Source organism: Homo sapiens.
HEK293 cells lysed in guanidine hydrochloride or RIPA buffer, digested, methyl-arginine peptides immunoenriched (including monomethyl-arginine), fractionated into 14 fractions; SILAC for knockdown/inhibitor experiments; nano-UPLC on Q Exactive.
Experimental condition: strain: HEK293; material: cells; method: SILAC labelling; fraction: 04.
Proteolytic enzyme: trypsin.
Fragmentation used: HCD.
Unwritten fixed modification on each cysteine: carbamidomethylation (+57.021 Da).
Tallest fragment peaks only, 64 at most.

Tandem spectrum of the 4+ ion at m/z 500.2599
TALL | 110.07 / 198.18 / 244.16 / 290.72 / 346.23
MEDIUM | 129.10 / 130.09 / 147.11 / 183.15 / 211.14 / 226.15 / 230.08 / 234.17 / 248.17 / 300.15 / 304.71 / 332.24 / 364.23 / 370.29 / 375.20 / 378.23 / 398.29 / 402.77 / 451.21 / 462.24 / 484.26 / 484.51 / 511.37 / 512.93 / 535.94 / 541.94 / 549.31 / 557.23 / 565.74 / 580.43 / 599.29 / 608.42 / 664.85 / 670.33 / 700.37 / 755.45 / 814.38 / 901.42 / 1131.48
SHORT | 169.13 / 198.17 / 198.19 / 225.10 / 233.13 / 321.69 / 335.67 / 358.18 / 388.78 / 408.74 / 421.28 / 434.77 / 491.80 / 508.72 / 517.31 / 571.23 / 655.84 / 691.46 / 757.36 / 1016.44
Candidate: RKIPLM[+15.9949]LNDSGSAHSMPK - near certain, 99%
PTMs: oxidation on M6
Formula: C84H144N26O26S2
From protein: Heat shock factor protein 1 (HSF1, Q00613)
Location: 207-224
Precursor neutral mass: 1997.010 Da
Residues whose order the peaks leave open: R1-I3
Peak labels:
H immonium	110.07
y1-18	129.10
y1-17	130.09
y1	147.11
internal IP-28	183.15
internal IP	211.14
internal HS	225.10
y2-18	226.15
internal ND	230.08
y2	244.16
b4^2	248.17
y5^2	300.15
b5^2	304.71
y6^2	335.67
y3-17	358.18
a3	370.29
y3	375.20
b6^2	378.23
b3	398.29
b7^2	434.77
y9^2	451.21
y4	462.24
prec-64^4	484.26
prec-64^4 M+1	484.51
b8^2	491.80
y10^2	508.72
b14^3	512.93
b15^3	541.94
b9^2	549.31
y11-17^2	557.23
y11^2	565.74
a5	580.43
y5	599.29
b5	608.42
b12-18^2	655.84
b12^2	664.85
y6	670.33
b6-64	691.46
b13^2	700.37
b6	755.45
y7	757.36
y8	814.38
y9	901.42
y10	1016.44